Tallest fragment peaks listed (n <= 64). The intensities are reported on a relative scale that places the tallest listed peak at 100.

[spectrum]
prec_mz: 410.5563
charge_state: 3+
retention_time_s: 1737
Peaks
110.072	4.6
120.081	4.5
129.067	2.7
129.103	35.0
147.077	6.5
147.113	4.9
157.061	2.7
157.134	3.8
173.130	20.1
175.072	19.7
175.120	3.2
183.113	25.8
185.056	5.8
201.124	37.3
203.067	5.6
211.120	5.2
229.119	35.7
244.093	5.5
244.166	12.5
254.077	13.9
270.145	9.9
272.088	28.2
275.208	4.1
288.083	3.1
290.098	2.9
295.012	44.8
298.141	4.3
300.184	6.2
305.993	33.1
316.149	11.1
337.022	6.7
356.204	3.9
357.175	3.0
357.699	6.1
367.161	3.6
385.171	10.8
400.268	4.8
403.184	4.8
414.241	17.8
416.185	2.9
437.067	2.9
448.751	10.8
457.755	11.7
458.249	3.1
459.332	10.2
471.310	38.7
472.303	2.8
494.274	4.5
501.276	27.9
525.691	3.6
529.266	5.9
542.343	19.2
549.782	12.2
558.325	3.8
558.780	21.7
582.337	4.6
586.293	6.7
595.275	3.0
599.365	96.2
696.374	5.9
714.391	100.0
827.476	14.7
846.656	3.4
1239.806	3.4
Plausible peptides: {"LDSSLDGAARPK": "very high"}
Molecular formula: C51H88N16O19 | Calculated mass: 1228.6412 Da | Mass error: +4.8 ppm | Backbone bonds with an ion: 10 of 11 | Observed mass: 1228.647 Da | Residues whose order the peaks leave open: L1-D2
Peak annotations: int(GA) at 129.067, y1-H2O at 129.103, int(SS-CO) at 147.077, y1 at 147.113, int(SS-H2O) at 157.061, int(SS) at 175.072, int(DS-H2O) at 185.056, a2 at 201.124, int(DS) at 203.067, b2 at 229.119, int(DGA) at 244.093, y2 at 244.166, int(DSS-H2O) at 272.088, int(DSS) at 290.098, b3-H2O at 298.141, y6++ at 300.184, b3 at 316.149, int(GAAR) at 356.204, int(LDGA) at 357.175, y7++ at 357.699, b4-H2O at 385.171, y3 at 400.268, b4 at 403.184, y8++ at 414.241, y9-H2O++ at 448.751, y9++ at 457.755, y4 at 471.310, y10++ at 501.276, y5 at 542.343, y11-H2O++ at 549.782, y6-NH3 at 582.337, y6 at 599.365, y7-H2O at 696.374, y7 at 714.391, y8 at 827.476

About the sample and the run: Taxonomy: Homo sapiens. Fragmentation method: HCD.